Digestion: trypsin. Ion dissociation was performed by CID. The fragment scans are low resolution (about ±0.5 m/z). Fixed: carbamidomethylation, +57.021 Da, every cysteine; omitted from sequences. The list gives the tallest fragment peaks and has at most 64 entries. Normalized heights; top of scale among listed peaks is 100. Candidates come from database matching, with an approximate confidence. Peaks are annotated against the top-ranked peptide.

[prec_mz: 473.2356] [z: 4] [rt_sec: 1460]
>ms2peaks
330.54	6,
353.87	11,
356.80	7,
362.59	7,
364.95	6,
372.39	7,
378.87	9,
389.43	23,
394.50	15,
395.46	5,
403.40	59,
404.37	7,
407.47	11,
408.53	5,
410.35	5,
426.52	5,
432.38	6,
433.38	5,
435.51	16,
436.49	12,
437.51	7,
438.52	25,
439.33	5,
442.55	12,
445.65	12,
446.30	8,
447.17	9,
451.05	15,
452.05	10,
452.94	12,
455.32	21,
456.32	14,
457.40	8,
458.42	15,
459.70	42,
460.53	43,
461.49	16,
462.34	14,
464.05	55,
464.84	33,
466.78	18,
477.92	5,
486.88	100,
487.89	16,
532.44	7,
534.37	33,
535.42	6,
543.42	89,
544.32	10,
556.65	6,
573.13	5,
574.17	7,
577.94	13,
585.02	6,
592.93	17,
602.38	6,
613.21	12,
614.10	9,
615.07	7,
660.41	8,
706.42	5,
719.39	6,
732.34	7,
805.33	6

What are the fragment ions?
y9^2 = 458.42; y10^2 = 486.88; y11^2 = 543.42; y12^2 = 592.93; y13^3 = 438.52; b7 = 706.42; b7^2 = 353.87; b8 = 805.33; b8^2 = 403.40; b9^2 = 459.70

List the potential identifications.
ASHPGQQVLGTASADHSAR
Probability: 0.99

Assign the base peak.
m/z 486.88 is y10^2: the last 10 residues (GTASADHSAR), charge 2+.